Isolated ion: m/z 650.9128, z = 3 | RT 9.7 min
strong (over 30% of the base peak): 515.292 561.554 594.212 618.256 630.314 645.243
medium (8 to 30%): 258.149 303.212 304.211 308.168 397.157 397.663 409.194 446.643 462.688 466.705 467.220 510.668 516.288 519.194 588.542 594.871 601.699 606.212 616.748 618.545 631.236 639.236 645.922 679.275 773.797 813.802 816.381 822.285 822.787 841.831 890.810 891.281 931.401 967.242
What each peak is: prec-H3PO4 3+ (618.26); y15 3+ (594.21); y4 (515.29); y5 (630.31); prec-NH3 3+ (645.24); y7 (816.38); y8 (931.40); b8-H3PO4 2+ (397.16); y2 (303.21); y11 2+ (616.75); y4 2+ (258.15); y14 2+ isotope (822.79); b8 (891.28); y15-H3PO4 2+ (841.83); y15 2+ (890.81); y14 2+ (822.29); b10-H3PO4 2+ (519.19); b3 (308.17); b9 2+ (510.67)
Assignment: AVHEDS(+79.97)GDEDGEDPDKR
Match probability: 99%
Could also be: none
Formula: C73H112N23O38P
Monoisotopic mass: 1949.7276 Da
Backbone bonds with an ion: 9 of 16
Order not shown by the fragments: A1-V2, E4-S6, G7-D8, G11-E12, P14-D15, K16-R17

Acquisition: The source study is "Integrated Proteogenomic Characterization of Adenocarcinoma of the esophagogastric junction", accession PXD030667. The sample comes from Homo sapiens. Enzymatic digestion was performed using trypsin. MS used: autoflex.